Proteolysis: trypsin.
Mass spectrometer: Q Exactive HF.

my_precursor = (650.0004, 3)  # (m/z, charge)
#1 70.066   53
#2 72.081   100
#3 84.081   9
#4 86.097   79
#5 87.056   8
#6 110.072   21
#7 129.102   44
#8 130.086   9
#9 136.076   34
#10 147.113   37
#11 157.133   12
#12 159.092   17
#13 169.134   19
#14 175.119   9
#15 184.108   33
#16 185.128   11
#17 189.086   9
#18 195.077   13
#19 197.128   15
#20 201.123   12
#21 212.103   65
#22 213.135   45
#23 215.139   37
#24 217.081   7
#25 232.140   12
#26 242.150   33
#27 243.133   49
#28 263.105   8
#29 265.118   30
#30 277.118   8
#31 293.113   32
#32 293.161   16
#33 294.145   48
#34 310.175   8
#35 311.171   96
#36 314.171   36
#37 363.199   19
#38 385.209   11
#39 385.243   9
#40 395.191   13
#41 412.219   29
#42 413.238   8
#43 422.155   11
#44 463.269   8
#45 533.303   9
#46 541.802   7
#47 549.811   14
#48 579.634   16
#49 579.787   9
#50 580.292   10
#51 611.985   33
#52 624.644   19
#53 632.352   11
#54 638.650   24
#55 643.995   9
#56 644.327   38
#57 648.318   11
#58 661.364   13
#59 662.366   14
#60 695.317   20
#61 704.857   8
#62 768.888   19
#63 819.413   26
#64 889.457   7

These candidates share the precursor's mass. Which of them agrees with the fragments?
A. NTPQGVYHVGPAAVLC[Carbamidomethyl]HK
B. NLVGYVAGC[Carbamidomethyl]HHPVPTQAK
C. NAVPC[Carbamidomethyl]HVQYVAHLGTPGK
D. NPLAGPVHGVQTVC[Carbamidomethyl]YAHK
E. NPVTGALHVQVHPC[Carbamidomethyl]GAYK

Choice E (NPVTGALHVQVHPC[Carbamidomethyl]GAYK).

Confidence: almost certain, 99%
Peak annotations: {"immonium P": 70.066, "immonium V": 72.081, "immonium K-17": 84.081, "immonium L/I": 86.097, "a1": 87.056, "immonium H": 110.072, "y1-18": 129.102, "y1-17": 130.086, "immonium Y": 136.076, "y1": 147.113, "int(AL-28)": 157.133, "int(PV-28)": 169.134, "a2": 184.108, "int(AL)": 185.128, "b2-17": 195.077, "int(PV)": 197.128, "int(VT)": 201.123, "b2": 212.103, "int(GAL)": 242.150, "b3-18": 293.161, "b3-17": 294.145, "y2": 310.175, "b3": 311.171, "y3-18": 363.199, "b4-17": 395.191, "b4": 412.219, "b11-18^2": 549.811, "y16^3": 579.634, "y10^2": 579.787, "y10^2 M+1": 580.292, "y17^3": 611.985, "parent-18^3": 643.995, "parent-17^3": 644.327, "y11^2": 648.318, "y6": 695.317, "y12^2": 704.857, "y14^2": 768.888, "y15^2": 819.413}